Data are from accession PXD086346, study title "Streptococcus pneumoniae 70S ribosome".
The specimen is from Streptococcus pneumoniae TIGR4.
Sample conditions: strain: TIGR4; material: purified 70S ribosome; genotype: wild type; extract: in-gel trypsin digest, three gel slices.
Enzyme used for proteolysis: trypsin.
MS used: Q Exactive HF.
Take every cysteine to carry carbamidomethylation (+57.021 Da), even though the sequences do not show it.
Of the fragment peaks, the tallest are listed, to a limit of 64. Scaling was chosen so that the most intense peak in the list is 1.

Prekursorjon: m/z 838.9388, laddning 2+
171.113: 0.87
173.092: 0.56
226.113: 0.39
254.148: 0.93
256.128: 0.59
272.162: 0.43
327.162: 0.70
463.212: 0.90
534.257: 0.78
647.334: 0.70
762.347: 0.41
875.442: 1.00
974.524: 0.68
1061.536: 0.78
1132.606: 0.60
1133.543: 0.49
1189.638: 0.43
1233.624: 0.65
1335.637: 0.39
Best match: VATATTASVLDIANSDK
Certainty: very strong, 99%
Modified residues: none
Formula: C70H121N19O28
Theoretical neutral mass: 1675.8628 Da
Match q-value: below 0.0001
Protein match: Large ribosomal subunit protein uL4 (rplD, Q97SV4)
Location: 175-191
Taxon: Streptococcus pneumoniae
Stretches of unproven order: V1-A2, A4-T5, L10-D11, N14-K17
Fragment matches:
875.442  y8
254.148  b3-18
463.212  y4
171.113  b2
534.257  y5
1061.536  y10
647.334  y6
974.524  y9
1233.624  y12
1132.606  y11
173.092  int. AT
272.162  b3